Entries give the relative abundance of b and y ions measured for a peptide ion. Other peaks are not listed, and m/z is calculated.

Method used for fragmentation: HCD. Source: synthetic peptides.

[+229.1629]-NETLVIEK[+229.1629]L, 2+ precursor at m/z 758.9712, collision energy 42
m/z=344.213 i=0.58 ion=b1
m/z=473.256 i=0.75 ion=b2
m/z=489.360 i=0.55 ion=y2
m/z=574.303 i=0.89 ion=b3
m/z=618.402 i=0.48 ion=y3
m/z=687.387 i=1.00 ion=b4
m/z=693.424 i=0.07 ion=b8²⁺
m/z=731.486 i=0.39 ion=y4
m/z=786.456 i=0.79 ion=b5
m/z=830.555 i=0.21 ion=y5
m/z=899.540 i=0.24 ion=b6
m/z=943.639 i=0.08 ion=y6
m/z=1028.583 i=0.14 ion=b7
m/z=1044.687 i=0.08 ion=y7
m/z=1173.729 i=0.03 ion=y8

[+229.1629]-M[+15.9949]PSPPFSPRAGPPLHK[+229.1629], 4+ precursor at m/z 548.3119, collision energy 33
m/z=257.171 i=1.00 ion=y2²⁺
m/z=376.276 i=0.66 ion=y1
m/z=377.206 i=0.24 ion=b1
m/z=401.250 i=0.03 ion=y9³⁺
m/z=410.766 i=0.03 ion=y5²⁺
m/z=479.284 i=0.05 ion=y11³⁺
m/z=511.635 i=0.12 ion=y12³⁺
m/z=513.335 i=0.73 ion=y2
m/z=543.986 i=0.58 ion=y13³⁺
m/z=561.290 i=0.24 ion=b3
m/z=572.996 i=0.02 ion=y14³⁺
m/z=601.372 i=0.12 ion=y9²⁺
m/z=605.347 i=0.05 ion=y15³⁺
m/z=626.419 i=0.10 ion=y3
m/z=644.888 i=0.15 ion=y10²⁺
m/z=685.858 i=0.81 ion=b11²⁺
m/z=718.422 i=0.17 ion=y11²⁺
m/z=723.471 i=0.05 ion=y4
m/z=734.384 i=0.03 ion=b12²⁺
m/z=766.949 i=0.49 ion=y12²⁺
m/z=782.911 i=0.02 ion=b13²⁺
m/z=815.475 i=0.22 ion=y13²⁺
m/z=839.453 i=0.25 ion=b14²⁺
m/z=907.517 i=0.03 ion=y15²⁺

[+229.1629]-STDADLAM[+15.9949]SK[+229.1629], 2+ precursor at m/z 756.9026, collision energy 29
m/z=317.202 i=0.15 ion=b1
m/z=376.276 i=0.25 ion=y1
m/z=418.250 i=0.05 ion=b2
m/z=463.308 i=0.18 ion=y2
m/z=533.277 i=1.00 ion=b3
m/z=604.314 i=0.07 ion=b4
m/z=610.343 i=0.05 ion=y3
m/z=681.380 i=0.14 ion=y4
m/z=719.341 i=0.95 ion=b5
m/z=794.464 i=0.55 ion=y5
m/z=832.425 i=0.21 ion=b6
m/z=903.462 i=0.14 ion=b7
m/z=909.491 i=0.07 ion=y6
m/z=980.528 i=0.48 ion=y7
m/z=1050.497 i=0.05 ion=b8
m/z=1196.603 i=0.08 ion=y9

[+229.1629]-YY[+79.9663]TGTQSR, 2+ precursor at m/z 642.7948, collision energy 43
m/z=175.119 i=1.00 ion=y1
m/z=262.151 i=0.35 ion=y2
m/z=390.210 i=0.22 ion=y3
m/z=393.234 i=0.61 ion=b1
m/z=491.257 i=0.13 ion=y4
m/z=548.279 i=0.24 ion=y5
m/z=636.263 i=0.28 ion=b2
m/z=649.326 i=0.18 ion=y6
m/z=737.311 i=0.17 ion=b3
m/z=794.332 i=0.27 ion=b4
m/z=892.356 i=0.12 ion=y7
m/z=895.380 i=0.09 ion=b5

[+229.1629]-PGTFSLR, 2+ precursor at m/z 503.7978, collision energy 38
m/z=175.119 i=1.00 ion=y1
m/z=288.203 i=0.04 ion=y2
m/z=384.244 i=0.08 ion=b2
m/z=485.292 i=0.36 ion=b3
m/z=522.303 i=0.04 ion=y4
m/z=632.361 i=0.36 ion=b4
m/z=680.373 i=0.16 ion=y6
m/z=719.393 i=0.64 ion=b5

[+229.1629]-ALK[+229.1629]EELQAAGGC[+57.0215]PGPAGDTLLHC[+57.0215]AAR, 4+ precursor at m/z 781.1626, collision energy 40
m/z=175.119 i=0.12 ion=y1
m/z=246.156 i=0.03 ion=y2
m/z=301.207 i=0.08 ion=b1
m/z=307.645 i=0.08 ion=y5²⁺
m/z=317.193 i=0.07 ion=y3
m/z=364.187 i=0.02 ion=y6²⁺
m/z=386.278 i=0.06 ion=b3²⁺
m/z=414.291 i=0.04 ion=b2
m/z=450.800 i=0.12 ion=b4²⁺
m/z=471.253 i=0.01 ion=y8²⁺
m/z=477.224 i=0.21 ion=y4
m/z=515.321 i=0.53 ion=b5²⁺
m/z=557.277 i=0.02 ion=y10²⁺
m/z=571.863 i=0.39 ion=b6²⁺
m/z=592.796 i=0.02 ion=y11²⁺
m/z=614.283 i=0.32 ion=y5
m/z=635.892 i=1.00 ion=b7²⁺
m/z=641.322 i=0.05 ion=y12²⁺
m/z=669.833 i=0.03 ion=y13²⁺
m/z=671.411 i=0.67 ion=b8²⁺
m/z=706.929 i=0.40 ion=b9²⁺
m/z=718.359 i=0.04 ion=y14²⁺
m/z=727.367 i=0.23 ion=y6
m/z=735.440 i=0.29 ion=b10²⁺
m/z=763.951 i=0.35 ion=b11²⁺
m/z=771.549 i=0.03 ion=b3
m/z=840.451 i=0.11 ion=y7
m/z=843.966 i=0.19 ion=b12²⁺
m/z=900.592 i=0.03 ion=b4
m/z=921.003 i=0.08 ion=b14²⁺
m/z=941.499 i=0.24 ion=y8
m/z=1029.635 i=0.07 ion=b5
m/z=1056.526 i=0.08 ion=y9
m/z=1113.547 i=0.22 ion=y10
m/z=1142.719 i=0.06 ion=b6
m/z=1184.584 i=0.13 ion=y11
m/z=1270.777 i=0.05 ion=b7
m/z=1281.637 i=0.12 ion=y12
m/z=1338.658 i=0.09 ion=y13
m/z=1341.814 i=0.03 ion=b8
m/z=1412.851 i=0.01 ion=b9
m/z=1435.711 i=0.06 ion=y14
m/z=1526.894 i=0.01 ion=b11

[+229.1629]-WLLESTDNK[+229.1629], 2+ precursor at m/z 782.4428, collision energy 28
m/z=376.276 i=0.14 ion=y1
m/z=416.250 i=0.55 ion=b1
m/z=490.319 i=1.00 ion=y2
m/z=529.334 i=0.52 ion=b2
m/z=605.346 i=0.10 ion=y3
m/z=642.418 i=0.35 ion=b3
m/z=706.393 i=0.12 ion=y4
m/z=771.460 i=0.42 ion=b4
m/z=793.425 i=0.43 ion=y5
m/z=858.492 i=0.08 ion=b5
m/z=922.468 i=0.28 ion=y6
m/z=959.540 i=0.05 ion=b6
m/z=1035.552 i=0.31 ion=y7
m/z=1074.567 i=0.39 ion=b7
m/z=1148.636 i=0.26 ion=y8
m/z=1188.610 i=0.04 ion=b8

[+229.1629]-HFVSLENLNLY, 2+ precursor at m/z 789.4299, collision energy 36
m/z=182.081 i=0.08 ion=y1
m/z=295.165 i=0.09 ion=y2
m/z=367.229 i=0.41 ion=b1
m/z=407.245 i=0.12 ion=b5²⁺
m/z=471.766 i=0.78 ion=b6²⁺
m/z=514.298 i=0.63 ion=b2
m/z=528.787 i=0.83 ion=b7²⁺
m/z=585.329 i=0.40 ion=b8²⁺
m/z=613.366 i=1.00 ion=b3
m/z=642.351 i=0.02 ion=b9²⁺
m/z=698.893 i=0.10 ion=b10²⁺
m/z=700.398 i=0.87 ion=b4
m/z=813.482 i=0.45 ion=b5
m/z=942.525 i=0.65 ion=b6
m/z=1056.568 i=0.72 ion=b7
m/z=1169.652 i=0.11 ion=b8
m/z=1283.695 i=0.11 ion=b9